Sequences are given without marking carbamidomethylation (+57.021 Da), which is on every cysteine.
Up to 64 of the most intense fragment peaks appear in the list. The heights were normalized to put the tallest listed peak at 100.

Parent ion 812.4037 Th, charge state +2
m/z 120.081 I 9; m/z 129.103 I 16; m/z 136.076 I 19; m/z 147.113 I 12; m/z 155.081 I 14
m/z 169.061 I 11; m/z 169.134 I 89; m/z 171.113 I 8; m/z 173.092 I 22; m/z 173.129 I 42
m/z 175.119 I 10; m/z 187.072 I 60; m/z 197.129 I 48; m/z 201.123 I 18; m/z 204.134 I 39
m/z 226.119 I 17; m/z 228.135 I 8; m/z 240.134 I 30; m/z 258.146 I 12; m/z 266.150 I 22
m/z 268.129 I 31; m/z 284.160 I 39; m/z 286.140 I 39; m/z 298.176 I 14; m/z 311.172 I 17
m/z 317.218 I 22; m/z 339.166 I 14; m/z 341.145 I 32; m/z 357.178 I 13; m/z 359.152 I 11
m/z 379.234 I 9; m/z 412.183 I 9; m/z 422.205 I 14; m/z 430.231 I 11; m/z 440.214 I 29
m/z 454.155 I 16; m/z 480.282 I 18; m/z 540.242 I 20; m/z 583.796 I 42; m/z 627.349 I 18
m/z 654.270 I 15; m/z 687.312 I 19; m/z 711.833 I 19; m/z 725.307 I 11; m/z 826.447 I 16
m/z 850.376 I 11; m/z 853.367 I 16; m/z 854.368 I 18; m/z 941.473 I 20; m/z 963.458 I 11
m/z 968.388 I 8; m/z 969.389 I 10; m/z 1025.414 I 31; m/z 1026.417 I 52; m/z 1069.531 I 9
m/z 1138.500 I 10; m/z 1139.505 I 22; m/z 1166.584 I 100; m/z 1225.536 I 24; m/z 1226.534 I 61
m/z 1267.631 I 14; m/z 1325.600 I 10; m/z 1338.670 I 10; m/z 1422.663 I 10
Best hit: EGVATPQDAQFYLGK - confident, 99%
Formula: C73H110N18O24
Theoretical neutral mass: 1622.7940 Da
Error: -0.7 ppm
Explained intensity: 46%
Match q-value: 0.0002
Source protein: Large ribosomal subunit protein eL33A (RPL33A, P05744)
Measured neutral mass: 1622.793 Da
Cleavage: one end was not made by the enzyme
Residues whose order the peaks leave open: E1-G2, A9-Q10
Peak assignments: y_1 147.113, y_2 204.134, y_3 317.218, y_4 480.282, y_5 627.349, y_7 826.447, y_8 941.473, y_9 1069.531, y_10 1166.584, y_10++ 583.796, y_11 1267.631, y_12 1338.670, b_2 187.072, b_3 286.140, b_4 357.178, y_1-H2O 129.103, b_2-H2O 169.061, b_3-H2O 268.129, b_4-H2O 339.166, b_5-H2O 440.214, a_3 258.146, int. GVA 228.135, int. PQD 341.145, int. PQDA 412.183, int. PQDAQ 540.242, int. PQDAQF 687.312, immonium F 120.081, immonium Y 136.076

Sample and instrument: The sample derives from Saccharomyces cerevisiae. Yeast grown in YPD to OD600 1.0; bead-beater lysis; anti-FLAG or IgG bead pull-down of tagged bait; on-bead reduction, alkylation, trypsin digestion; C18 desalting; nanoLC (PepMap C18, 70 min gradient) on Q Exactive HF, DDA; Proteome Discoverer search with phosphosites. The sample: material: affinity-purified protein complexes from cell lysate; medium: YPD rich medium; time: grown to OD600 1.0; extract: anti-FLAG or IgG bead affinity purification, on-bead trypsin digest. Digested with trypsin. Instrument: Q Exactive HF (fragmentation by HCD).